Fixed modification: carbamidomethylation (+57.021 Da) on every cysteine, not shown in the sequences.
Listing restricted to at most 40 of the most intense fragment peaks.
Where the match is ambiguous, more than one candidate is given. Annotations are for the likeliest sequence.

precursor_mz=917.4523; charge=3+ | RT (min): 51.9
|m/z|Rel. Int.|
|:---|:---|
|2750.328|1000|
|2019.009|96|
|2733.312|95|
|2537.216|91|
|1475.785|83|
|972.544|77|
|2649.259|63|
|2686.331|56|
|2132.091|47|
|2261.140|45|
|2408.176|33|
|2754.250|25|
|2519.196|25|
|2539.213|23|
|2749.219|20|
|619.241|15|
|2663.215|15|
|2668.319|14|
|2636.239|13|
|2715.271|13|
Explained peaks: y_9 = 972.544; y_13 = 1475.785; y_18 = 2019.009; y_19 +I = 2132.091; y_20 +E = 2261.140; y_21 +M[+15.9949] = 2408.176; y_22 +E = 2537.216; b_5 = 619.241; y_22-18 = 2519.196; parent = 2750.328
Rank 1: VNEM[+15.9949]EISNDNLPYKDPSGSIKIDR (0.90)
Modifications: oxidation on M4
Mass error: +4.4 ppm
Matched intensity: 82%
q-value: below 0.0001
Stretches of unproven order: V1-N2, S7-L11, P12-D15, P16-R24

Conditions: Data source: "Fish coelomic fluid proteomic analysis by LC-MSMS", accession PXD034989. Proteins were cut into peptides with trypsin. Mass spectrometer: timsTOF Pro.